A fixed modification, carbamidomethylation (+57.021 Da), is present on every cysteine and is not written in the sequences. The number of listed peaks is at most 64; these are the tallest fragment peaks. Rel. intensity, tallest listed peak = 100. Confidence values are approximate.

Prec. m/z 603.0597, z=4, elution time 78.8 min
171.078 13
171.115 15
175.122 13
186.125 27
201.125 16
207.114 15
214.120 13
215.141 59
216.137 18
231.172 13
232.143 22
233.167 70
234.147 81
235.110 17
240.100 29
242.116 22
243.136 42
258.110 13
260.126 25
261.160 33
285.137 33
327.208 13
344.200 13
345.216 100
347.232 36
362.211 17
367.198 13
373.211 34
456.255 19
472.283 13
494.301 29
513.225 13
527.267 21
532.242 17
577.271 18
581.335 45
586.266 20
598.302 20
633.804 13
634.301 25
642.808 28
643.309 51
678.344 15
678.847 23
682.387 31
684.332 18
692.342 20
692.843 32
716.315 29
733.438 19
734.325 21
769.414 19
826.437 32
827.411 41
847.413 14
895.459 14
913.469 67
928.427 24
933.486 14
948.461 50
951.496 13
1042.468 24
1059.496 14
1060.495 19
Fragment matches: {"y2": 234.147, "y3": 347.232, "y4": 494.301, "y5": 581.335, "y6": 682.387, "y7": 769.414, "y8": 826.437, "y9": 913.469, "b2": 243.136, "b4": 527.267, "b5": 598.302, "b8": 928.427, "b9": 1042.468, "b11++": 642.808, "b12++": 692.342, "y2-H2O": 216.137, "y9-H2O": 895.459, "b9-NH3++": 513.225, "b10-NH3++": 577.271, "b11-H2O++": 633.804, "a2": 215.141, "a3": 362.211, "int NV-CO": 186.125, "int LS": 201.125, "int SF-CO": 207.114, "int NV": 214.120, "int FI-CO": 233.167, "int SF": 235.110, "int FI": 261.160, "int FH": 285.137, "int NVL": 327.208, "b12++ isotope": 692.843}
Likeliest peptide: LEFHATNDNKNVLSGSTSFISK, probability 99%
Molecular formula: C105H165N29O36
Explained intensity: 55%
Bonds covered: 15 of 21
Precursor neutral mass: 2408.210 Da
Order not fixed by the main ion series: L1-E2, F3-H4, T6-D8, K10-N11, S21-K22

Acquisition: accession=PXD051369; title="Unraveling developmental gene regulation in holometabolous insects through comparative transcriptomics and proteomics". Species of origin: Bombyx mori. Proteins were cut into peptides with trypsin. Data were collected with HCD fragmentation on Orbitrap Exploris 480.